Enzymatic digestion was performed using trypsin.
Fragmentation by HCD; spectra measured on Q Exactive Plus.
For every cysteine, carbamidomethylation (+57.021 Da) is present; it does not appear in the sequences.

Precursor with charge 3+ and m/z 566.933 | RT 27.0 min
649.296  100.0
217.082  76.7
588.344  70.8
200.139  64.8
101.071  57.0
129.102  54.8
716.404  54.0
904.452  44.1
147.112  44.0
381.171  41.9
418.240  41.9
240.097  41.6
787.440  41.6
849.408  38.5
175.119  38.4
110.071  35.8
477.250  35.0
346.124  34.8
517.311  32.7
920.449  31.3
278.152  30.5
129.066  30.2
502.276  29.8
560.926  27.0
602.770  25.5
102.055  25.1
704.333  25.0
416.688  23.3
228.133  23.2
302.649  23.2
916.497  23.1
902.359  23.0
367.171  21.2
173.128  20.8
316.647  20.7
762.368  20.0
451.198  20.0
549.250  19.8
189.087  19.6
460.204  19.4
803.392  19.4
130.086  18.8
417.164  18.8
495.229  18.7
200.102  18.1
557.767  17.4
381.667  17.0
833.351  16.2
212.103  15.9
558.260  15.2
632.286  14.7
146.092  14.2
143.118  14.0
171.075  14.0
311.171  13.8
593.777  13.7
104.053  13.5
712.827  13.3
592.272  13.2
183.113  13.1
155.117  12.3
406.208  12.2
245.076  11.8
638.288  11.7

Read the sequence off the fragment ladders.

Neutral mass 1697.777 Da (precursor m/z 566.933, 3+).

y series, C-terminal end first, starting from the mass of water plus a proton (19.018):
y1 147.112: +128.094 = K
y2 278.152: +131.040 = M
y3 406.208: +128.056 = Q
y4 477.250: +71.042 = A
y5 592.272: +115.022 = D
y6 649.296: +57.024 = G
y7 762.368: +113.072 = L/I
y8 849.408: +87.040 = S
y9 920.449: +71.041 = A
From the last y ion to the whole peptide (MH+): 778.34 = an unresolved gap

So far the sequence reads {778.34}ASLGDAQMK, with masses in place of the unread parts. L is written for L/I.

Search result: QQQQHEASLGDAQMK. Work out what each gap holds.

778.34: QQQQHE, 778.336 by calculation
The whole peptide comes to 1697.779 Da, against 1697.777 measured.

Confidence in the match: 99%
Identified fragments: y6+ at 649.296, a1+ at 101.071, y1-H2O+ at 129.102, y1+ at 147.112, b6-H2O++ at 381.171, b2-NH3+ at 240.097, y8+ at 849.408, H immonium at 110.071, y4+ at 477.250, y9+ at 920.449, y2+ at 278.152, parent-H2O+++ at 560.926, b11-H2O++ at 602.770, E immonium at 102.055, b7-H2O++ at 416.688, b3-H2O+ at 367.171, b5-H2O++ at 316.647, y7+ at 762.368, b8-H2O++ at 460.204, y1-NH3+ at 130.086, b4-H2O+ at 495.229, int(AQ) at 200.102, b7-NH3+ at 833.351, b5-H2O+ at 632.286, y11++ at 593.777, M immonium at 104.053, y13-H2O++ at 712.827, y5+ at 592.272, y3+ at 406.208, b12-H2O++ at 638.288